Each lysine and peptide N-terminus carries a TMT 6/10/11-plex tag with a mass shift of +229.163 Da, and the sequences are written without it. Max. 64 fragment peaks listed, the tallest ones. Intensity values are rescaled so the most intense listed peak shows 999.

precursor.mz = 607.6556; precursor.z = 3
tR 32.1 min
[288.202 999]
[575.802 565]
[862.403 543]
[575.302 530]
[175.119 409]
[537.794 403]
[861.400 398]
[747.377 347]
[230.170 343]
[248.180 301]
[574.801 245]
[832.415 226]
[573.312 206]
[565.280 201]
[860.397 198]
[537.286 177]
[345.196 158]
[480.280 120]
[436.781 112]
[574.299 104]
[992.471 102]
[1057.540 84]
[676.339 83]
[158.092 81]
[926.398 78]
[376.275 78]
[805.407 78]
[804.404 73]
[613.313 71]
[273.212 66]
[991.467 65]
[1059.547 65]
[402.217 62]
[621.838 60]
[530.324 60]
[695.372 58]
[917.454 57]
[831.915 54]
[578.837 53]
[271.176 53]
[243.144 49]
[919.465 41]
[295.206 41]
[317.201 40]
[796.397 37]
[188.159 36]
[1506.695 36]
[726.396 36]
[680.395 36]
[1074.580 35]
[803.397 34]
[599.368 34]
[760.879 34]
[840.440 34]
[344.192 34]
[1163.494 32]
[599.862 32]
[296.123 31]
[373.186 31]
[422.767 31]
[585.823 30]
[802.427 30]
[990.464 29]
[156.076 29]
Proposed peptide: AKGEDDAPFQER (prob. 0.99)
Modified residues: only the fixed ones; Molecular formula: C73[13C]8H127N19[15N]2O26; Monoisotopic mass: 1819.9470 Da; Cleavages seen: 9 of 11; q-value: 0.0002; Precursor neutral mass: 1819.945 Da
Peak annotations:
862.40  y7
175.12  y1
537.79  b6++
747.38  y6
230.17  whole tag
573.31  b7++
480.28  b5++
676.34  y5
158.09  y1-NH3
273.21  a1
621.84  b8++
695.37  b9++
1074.58  b6
760.88  y11++
1163.49  y10
373.19  internal PFQ
422.77  b4++

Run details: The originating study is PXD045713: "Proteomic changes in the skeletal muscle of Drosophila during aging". Sample species: Drosophila melanogaster. Experimental condition: run type: fraction series; strain: w1118; material: thorax (skeletal muscle), male; mixed conditions: age 1 week and 8 weeks; fraction: 5. Cleavage enzyme: trypsin. The instrument in this experiment was Orbitrap Fusion; ions were fragmented by HCD.